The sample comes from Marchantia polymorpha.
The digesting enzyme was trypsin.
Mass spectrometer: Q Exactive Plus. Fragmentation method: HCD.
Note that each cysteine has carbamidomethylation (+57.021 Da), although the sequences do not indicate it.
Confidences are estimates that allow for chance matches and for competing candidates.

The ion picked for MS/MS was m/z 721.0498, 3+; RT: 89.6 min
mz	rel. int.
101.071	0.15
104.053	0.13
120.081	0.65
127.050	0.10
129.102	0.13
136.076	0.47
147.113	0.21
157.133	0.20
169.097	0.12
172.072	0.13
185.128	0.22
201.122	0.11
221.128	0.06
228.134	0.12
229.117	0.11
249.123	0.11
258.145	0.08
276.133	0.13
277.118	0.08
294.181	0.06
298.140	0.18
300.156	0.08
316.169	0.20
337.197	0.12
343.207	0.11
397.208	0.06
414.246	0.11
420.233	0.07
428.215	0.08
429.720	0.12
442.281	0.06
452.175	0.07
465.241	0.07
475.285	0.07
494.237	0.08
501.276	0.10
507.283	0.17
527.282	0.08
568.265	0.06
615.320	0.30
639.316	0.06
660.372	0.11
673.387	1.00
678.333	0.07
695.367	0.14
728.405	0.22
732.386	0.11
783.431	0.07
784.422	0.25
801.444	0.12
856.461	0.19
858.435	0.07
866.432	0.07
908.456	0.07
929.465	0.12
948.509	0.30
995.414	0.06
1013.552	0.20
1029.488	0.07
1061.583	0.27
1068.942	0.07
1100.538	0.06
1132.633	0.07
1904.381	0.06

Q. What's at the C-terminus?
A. The residue is lysine (K).

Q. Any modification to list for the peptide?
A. No modification to report.

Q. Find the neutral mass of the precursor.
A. 2160.128 Da, obtained as 3 × (m/z − 1.00728).

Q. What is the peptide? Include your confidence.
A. GNPAEVALNYALFQPTTQVK
Estimated confidence: 99%
Competing matches: n/a

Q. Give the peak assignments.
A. 147.113 y1 | 475.285 y4 | 673.387 y6 | 337.197 y6^2 | 801.444 y7 | 948.509 y8 | 1061.583 y9 | 1132.633 y10 | 172.072 b2 | 568.265 b6 | 639.316 b7 | 866.432 b9 | 1029.488 b10 | 1100.538 b11 | 129.102 y1-H2O | 783.431 y7-H2O | 784.422 y7-NH3 | 452.175 b5-NH3 | 157.133 int AL-CO | 169.097 int PA | 185.128 int AL | 201.122 int EV-CO | 228.134 int LN | 229.117 int EV | 276.133 int FQ | 298.140 int PAE | 300.156 int AEV | 397.208 int PAEV | 428.215 int QPTT | 527.282 int PTTQV | 101.071 imm. Q | 120.081 imm. F | 136.076 imm. Y

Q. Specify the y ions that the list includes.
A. y1, y4, y6, y7, y8, y9 and y10.